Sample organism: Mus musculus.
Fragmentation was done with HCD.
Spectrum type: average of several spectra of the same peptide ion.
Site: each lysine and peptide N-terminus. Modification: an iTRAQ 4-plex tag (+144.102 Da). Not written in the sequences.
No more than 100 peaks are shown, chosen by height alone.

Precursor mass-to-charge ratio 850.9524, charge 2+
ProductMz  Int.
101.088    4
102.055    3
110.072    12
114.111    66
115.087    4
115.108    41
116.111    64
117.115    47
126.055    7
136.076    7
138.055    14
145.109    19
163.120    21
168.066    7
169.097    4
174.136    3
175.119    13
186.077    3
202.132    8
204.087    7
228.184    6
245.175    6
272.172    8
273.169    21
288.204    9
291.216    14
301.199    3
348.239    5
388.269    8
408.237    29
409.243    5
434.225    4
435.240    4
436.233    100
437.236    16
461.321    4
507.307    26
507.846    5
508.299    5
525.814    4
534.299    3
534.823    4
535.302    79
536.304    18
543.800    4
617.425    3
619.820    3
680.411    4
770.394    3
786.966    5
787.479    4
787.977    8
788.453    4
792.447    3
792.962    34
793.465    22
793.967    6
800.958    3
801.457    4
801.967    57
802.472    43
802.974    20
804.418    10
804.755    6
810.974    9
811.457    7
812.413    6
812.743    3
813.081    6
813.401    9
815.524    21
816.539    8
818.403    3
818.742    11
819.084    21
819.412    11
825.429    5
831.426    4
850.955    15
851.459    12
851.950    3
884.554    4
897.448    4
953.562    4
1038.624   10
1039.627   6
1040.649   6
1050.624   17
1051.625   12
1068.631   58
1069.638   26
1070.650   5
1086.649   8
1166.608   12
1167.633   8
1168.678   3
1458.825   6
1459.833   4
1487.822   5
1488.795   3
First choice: GAYVPSS[Phospho]PTRLGK [0.75] or GAYVPS[Phospho]SPTRLGK [0.25]
The peaks do not settle the modification site.
From protein: WD repeat domain phosphoinositide-interacting protein 2 (Wipi2, Q80W47); Species: Mus musculus
Ion assignments for the leading candidate: reporter ion (114.11) | reporter ion (115.11) | reporter ion (116.11) | reporter ion (117.12) | immonium Y (136.08) | whole tag (145.11) | a1 (174.14) | b1 (202.13) | a2 (245.18) | b2 (273.17) | y1 (291.22) | y2 (348.24) | a3 (408.24) | a3 iso1 (409.24) | b3 (436.23) | b3 iso1 (437.24) | y3 (461.32) | a4 (507.31) | y9-H3PO4²⁺ (534.82) | b4 (535.30) | b4 iso1 (536.30) | y4 (617.43) | p-H3PO4²⁺ (801.97) | p-H3PO4²⁺ iso1 (802.47) | p-H3PO4²⁺ iso2 (802.97) | y6 (815.52) | y6 iso1 (816.54) | p²⁺ (850.96) | p²⁺ iso1 (851.46) | p²⁺ iso2 (851.95) | y7-H3PO4 (884.55) | y9-H3PO4 (1068.63) | y9-H3PO4 iso1 (1069.64) | y9-H3PO4 iso2 (1070.65) | y9 (1166.61)